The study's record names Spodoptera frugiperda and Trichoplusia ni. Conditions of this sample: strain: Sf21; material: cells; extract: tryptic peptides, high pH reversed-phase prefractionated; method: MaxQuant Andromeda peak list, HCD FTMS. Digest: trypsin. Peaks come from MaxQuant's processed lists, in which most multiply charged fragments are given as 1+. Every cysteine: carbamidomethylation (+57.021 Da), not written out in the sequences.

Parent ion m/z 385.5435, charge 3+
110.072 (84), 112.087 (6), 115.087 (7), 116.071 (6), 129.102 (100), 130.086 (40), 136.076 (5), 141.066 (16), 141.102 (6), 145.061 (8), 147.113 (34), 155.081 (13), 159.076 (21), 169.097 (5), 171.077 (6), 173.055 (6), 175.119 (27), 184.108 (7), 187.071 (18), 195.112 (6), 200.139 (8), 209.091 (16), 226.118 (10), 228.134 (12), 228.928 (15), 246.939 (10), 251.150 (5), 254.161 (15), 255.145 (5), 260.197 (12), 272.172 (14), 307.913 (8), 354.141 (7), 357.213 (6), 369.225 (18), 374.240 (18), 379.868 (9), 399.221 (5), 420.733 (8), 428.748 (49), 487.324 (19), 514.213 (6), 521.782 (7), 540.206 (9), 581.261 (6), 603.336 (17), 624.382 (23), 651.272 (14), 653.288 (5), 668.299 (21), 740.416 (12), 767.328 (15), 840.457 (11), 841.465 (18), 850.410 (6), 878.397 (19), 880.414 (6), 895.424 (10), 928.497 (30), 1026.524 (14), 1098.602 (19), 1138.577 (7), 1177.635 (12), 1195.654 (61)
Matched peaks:
mz,ion
129.102,y1-H2O
110.072,immonium H
130.086,y1-NH3
147.113,y1
624.382,y5
668.299,b6
878.397,b8-NH3
487.324,y4
374.240,y3
651.272,b6-NH3
1026.524,y9
260.197,y2
840.457,y7
895.424,b8
379.868,prec-NH3+++
420.733,y7++
354.141,internal SEH
514.213,b5-NH3
357.213,y3-NH3
169.097,b2-NH3
Peptide call: KGESEHINLK
Confidence: 99%
Lower-ranked matches: none in contention
Mods: none | Elemental formula: C49H83N15O17 | Theoretical neutral mass: 1153.6091 Da | Intensity explained: 44% | Order taken from the database: G2-E3, S4-E5